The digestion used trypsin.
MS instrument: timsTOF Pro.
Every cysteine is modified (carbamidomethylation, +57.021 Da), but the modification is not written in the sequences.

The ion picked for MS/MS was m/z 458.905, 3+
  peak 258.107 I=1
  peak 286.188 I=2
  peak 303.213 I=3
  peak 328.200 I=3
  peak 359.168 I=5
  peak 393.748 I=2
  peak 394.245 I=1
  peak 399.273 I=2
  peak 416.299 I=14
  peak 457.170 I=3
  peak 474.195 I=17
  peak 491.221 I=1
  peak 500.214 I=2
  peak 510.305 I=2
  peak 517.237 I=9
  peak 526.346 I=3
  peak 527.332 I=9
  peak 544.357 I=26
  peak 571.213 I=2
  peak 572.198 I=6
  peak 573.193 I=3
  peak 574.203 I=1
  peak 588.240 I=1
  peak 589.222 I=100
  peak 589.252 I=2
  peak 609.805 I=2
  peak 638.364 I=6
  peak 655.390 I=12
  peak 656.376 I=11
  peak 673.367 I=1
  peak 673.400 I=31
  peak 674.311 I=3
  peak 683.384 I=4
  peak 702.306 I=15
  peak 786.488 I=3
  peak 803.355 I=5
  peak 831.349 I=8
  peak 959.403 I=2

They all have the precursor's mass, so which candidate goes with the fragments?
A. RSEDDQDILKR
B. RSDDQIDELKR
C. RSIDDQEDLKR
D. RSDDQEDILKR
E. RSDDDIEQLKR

Answer: E, RSDDDIEQLKR.

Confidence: 99%
Fragment annotation: b5 = 589.222, y5 = 673.400, y4 = 544.357, b4 = 474.195, b6 = 702.306, y3 = 416.299, y5-H2O = 655.390, y5-NH3 = 656.376, y4-NH3 = 527.332, b7 = 831.349, b5-NH3 = 572.198, b3 = 359.168, a7 = 803.355, a6 = 674.311, b4-NH3 = 457.170, y2 = 303.213, y4-H2O = 526.346, y5-H2O^2+ = 328.200, y6 = 786.488, y10^2+ = 609.805, y3-NH3 = 399.273, b8 = 959.403, y6^2+ = 393.748, b5-H2O = 571.213, y2-NH3 = 286.188, int. EQ = 258.107